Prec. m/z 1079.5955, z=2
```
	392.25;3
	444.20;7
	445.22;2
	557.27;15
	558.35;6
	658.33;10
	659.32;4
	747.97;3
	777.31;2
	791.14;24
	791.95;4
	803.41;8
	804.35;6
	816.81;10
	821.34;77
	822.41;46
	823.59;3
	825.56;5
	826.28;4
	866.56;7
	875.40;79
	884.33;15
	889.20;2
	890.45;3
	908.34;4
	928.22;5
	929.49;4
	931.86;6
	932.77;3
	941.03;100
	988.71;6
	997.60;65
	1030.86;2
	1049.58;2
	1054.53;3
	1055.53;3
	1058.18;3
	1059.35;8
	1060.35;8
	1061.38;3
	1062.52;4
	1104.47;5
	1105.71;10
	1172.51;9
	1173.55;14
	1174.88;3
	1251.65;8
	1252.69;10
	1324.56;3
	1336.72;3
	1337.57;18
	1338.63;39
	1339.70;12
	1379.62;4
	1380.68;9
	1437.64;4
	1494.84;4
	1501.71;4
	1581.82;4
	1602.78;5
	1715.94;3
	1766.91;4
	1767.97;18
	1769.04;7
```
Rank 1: [TMT6plex]-TIITYPWFQNSSVILF
How sure: near certain
Alternatives: none
Elemental formula: C103[13C]4H157N20[15N]O26 | Precursor error: +2.4 ppm | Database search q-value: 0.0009
Fragment annotation: 392.25 [y3] | 1054.53 [y9] | 1337.57 [y11] | 444.20 [b2] | 557.27 [b3] | 658.33 [b4] | 821.34 [b5] | 1104.47 [b7] | 1251.65 [b8] | 1379.62 [b9] | 1766.91 [b13] | 803.41 [b5-H2O] | 445.22 [b2 M+1] | 558.35 [b3 M+1] | 659.32 [b4 M+1] | 822.41 [b5 M+1]

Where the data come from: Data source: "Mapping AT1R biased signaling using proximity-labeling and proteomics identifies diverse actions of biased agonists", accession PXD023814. The origin of the sample is Homo sapiens. Experimental condition: material: cells (streptavidin-enriched proximity-labeled proteins); genotype: doxycycline-inducible AT1R-APEX overexpression; extract: biotin-streptavidin enrichment; method: TMT multiplexed labeling, Orbitrap. Protein cleavage by trypsin. Acquired with CID fragmentation. MS2 resolution: low (0.5 m/z tolerance).